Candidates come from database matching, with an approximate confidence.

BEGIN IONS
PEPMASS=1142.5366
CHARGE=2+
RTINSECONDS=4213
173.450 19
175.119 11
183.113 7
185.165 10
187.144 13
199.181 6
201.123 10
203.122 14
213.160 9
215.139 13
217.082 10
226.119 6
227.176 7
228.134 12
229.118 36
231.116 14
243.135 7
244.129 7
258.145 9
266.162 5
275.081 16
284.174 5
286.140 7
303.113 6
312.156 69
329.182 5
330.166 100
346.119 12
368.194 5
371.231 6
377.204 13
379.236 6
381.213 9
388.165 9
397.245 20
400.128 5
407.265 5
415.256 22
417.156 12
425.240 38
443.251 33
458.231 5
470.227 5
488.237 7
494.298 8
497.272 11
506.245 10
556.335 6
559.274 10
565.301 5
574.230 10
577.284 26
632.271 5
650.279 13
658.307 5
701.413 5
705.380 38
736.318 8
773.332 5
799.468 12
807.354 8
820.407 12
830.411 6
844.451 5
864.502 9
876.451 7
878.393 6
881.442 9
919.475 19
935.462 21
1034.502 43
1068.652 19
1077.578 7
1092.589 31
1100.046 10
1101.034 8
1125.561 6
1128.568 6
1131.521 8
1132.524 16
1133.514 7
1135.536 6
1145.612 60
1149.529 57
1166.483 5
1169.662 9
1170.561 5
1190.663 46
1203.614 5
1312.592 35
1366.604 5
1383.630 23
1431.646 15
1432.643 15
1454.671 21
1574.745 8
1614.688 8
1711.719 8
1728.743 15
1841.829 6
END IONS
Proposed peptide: IDTIINC[+57.0215]AAYN[+0.9840]DVDKAETEK (99%)
Formula: C96H154N24O38S | Mass error: +0.4 ppm | Explained intensity: 57% | Backbone bonds with an ion: 16 of 19 | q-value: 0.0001 | Protein: dTDP-4-dehydrorhamnose reductase (rfbD, D5RFH7) | Neutral mass: 2283.059 Da | Residues the ladder does not order: I1-D2, T18-K20
Labelled peaks:
- 187.144: internal-TI-CO
- 199.181: internal-II-CO
- 201.123: a2
- 215.139: internal-TI
- 217.082: internal-DT
- 227.176: internal-II
- 228.134: internal-IN
- 229.118: b2
- 244.129: internal-DK
- 258.145: y2-H2O
- 275.081: internal-NC[+57.0215]
- 303.113: internal-C[+57.0215]AA
- 312.156: b3-H2O
- 329.182: internal-KAE
- 330.166: b3
- 346.119: internal-NC[+57.0215]A
- 377.204: y3
- 388.165: internal-INC[+57.0215]
- 415.256: a4
- 417.156: internal-NC[+57.0215]AA
- 425.240: b4-H2O
- 443.251: b4
- 488.237: y4-H2O
- 506.245: y4
- 556.335: b5
- 559.274: y5-H2O
- 577.284: y5
- 705.380: y6
- 820.407: y7
- 830.411: b7
- 919.475: y8
- 1034.502: y9
- 1131.521: y10-H2O
- 1149.529: y10
- 1312.592: y11
- 1366.604: y12-NH3
- 1383.630: y12
- 1454.671: y13
- 1614.688: y14
- 1711.719: y15-NH3
- 1728.743: y15
- 1841.829: y16

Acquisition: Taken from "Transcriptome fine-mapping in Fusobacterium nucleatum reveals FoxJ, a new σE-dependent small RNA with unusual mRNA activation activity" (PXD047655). The analysed material came from Fusobacterium nucleatum subsp. nucleatum ATCC 23726. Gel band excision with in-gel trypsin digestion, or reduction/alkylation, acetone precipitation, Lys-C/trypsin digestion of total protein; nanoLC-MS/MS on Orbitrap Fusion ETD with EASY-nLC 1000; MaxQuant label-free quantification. Recorded for this sample: strain: ATCC 23726; material: cells; genome: NZ_CP028109.1. The enzyme used for digestion was trypsin. Tandem mass spectra were obtained on Orbitrap Fusion by means of HCD fragmentation.